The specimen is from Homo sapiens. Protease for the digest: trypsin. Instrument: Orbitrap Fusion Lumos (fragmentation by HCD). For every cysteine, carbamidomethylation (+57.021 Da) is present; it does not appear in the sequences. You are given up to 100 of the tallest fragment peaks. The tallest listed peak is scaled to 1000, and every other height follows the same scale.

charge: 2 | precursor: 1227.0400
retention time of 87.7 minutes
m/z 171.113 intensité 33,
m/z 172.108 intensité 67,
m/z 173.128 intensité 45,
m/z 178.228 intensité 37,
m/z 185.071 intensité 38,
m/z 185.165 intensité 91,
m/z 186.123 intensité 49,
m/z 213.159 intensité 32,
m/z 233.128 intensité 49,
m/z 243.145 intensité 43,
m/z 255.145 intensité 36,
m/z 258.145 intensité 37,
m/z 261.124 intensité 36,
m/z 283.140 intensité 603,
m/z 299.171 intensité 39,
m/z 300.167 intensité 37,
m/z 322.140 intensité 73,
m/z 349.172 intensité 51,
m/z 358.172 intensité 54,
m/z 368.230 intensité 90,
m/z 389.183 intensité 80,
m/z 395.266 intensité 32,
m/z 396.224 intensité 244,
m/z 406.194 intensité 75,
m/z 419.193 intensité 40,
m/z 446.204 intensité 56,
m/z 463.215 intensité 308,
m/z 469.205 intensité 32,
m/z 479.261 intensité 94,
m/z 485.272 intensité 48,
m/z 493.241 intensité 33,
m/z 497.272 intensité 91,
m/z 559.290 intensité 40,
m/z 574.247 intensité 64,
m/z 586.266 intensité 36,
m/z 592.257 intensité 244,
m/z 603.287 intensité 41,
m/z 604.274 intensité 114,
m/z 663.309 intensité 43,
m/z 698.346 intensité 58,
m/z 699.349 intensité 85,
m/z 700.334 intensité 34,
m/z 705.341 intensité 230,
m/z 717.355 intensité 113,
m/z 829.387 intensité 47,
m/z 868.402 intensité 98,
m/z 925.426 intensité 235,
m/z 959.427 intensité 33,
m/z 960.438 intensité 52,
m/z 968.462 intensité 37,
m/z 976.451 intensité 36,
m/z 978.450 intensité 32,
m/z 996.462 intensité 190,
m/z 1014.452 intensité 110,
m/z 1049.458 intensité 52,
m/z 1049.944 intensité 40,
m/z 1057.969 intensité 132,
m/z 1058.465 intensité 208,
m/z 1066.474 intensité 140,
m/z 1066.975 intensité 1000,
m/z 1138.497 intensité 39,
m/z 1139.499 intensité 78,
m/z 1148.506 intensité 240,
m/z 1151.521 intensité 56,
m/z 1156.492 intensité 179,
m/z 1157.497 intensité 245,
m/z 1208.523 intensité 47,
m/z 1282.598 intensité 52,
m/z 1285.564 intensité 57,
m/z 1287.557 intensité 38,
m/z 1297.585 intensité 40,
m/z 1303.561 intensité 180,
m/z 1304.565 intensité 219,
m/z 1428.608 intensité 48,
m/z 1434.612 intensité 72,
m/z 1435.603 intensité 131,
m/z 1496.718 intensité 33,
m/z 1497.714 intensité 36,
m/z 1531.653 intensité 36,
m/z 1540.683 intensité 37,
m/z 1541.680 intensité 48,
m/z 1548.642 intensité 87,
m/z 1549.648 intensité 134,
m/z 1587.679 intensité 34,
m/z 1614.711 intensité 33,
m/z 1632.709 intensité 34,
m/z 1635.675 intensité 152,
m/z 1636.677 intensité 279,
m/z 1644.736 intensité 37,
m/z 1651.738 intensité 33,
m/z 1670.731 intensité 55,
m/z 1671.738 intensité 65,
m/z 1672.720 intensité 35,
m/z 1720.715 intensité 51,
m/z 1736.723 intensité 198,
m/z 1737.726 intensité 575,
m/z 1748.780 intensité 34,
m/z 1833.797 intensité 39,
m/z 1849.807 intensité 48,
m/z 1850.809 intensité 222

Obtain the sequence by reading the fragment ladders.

In neutral form, the 2+ precursor at m/z 1227.0400 has a mass of 2452.065 Da.

In the y series, reading runs from the C-terminus and begins at water plus a proton (19.018):
y? 349.172: +330.154 = a stretch of undetermined residues
y? 406.194: +57.022 = G
y? 463.215: +57.021 = G
y? 592.257: +129.042 = E
y? 705.341: +113.084 = L/I
y? 868.402: +163.061 = Y
y? 925.426: +57.024 = G
y? 996.462: +71.036 = A
y? 1156.492: +160.030 = C(+57.02)
y? 1303.561: +147.069 = F
y? 1434.612: +131.051 = M
y? 1548.642: +114.030 = N
y? 1635.675: +87.033 = S
y? 1736.723: +101.048 = T
y? 1849.807: +113.084 = L/I
From: last y ion; to: whole peptide (MH+); difference: 603.27 = a stretch of undetermined residues

Starting from a proton (1.007), the b series reads from the N-terminus:
b? 322.140: +321.133 = a stretch of undetermined residues
b? 419.193: +97.053 = P
b? 604.274: +185.081 = a gap consistent with A + N, or G + Q
b? 717.355: +113.081 = L/I
b? 1297.585: +580.230 = a stretch of undetermined residues

Reading, N- to C-terminus: (321.133 Da)P(185.081 Da)LTSNMFCAGYLEGG(330.154 Da) (unresolved stretches are given as masses). Any L could be I.

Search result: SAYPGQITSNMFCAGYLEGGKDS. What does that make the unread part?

SAY weighs 321.132, for the gap of 321.133.
GQ weighs 185.080, for the gap of 185.081.
KDS weighs 330.154, for the gap of 330.154.
Calculated mass 2452.068 Da; observed 2452.065 Da.

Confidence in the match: very strong, 99%
Peak assignments: 243.15 -> internal GGK | 283.14 -> internal PGQ | 299.17 -> internal GQI | 322.14 -> b3 | 349.17 -> y3 | 358.17 -> internal GGKD | 389.18 -> internal AYPG | 396.22 -> internal PGQI | 406.19 -> y4 | 419.19 -> b4 | 446.20 -> internal YPGQ | 463.22 -> y5 | 497.27 -> internal PGQIT | 574.25 -> y6-H2O | 586.27 -> b6-H2O | 592.26 -> y6 | 604.27 -> b6 | 699.35 -> b7-H2O | 700.33 -> b7-NH3 | 705.34 -> y7 | 717.36 -> b7 | 868.40 -> y8 | 925.43 -> y9 | 978.45 -> y10-H2O | 996.46 -> y10 | 1057.97 -> y20-NH3(2+) | 1058.47 -> y20-NH3(2+) M+1 | 1066.47 -> y20(2+) | 1139.50 -> y21-NH3(2+) | 1156.49 -> y11 | 1157.50 -> y11 M+1 | 1297.59 -> b12 | 1303.56 -> y12 | 1304.57 -> y12 M+1 | 1434.61 -> y13 | 1548.64 -> y14 | 1549.65 -> y14 M+1 | 1635.68 -> y15 | 1636.68 -> y15 M+1 | 1736.72 -> y16 | 1849.81 -> y17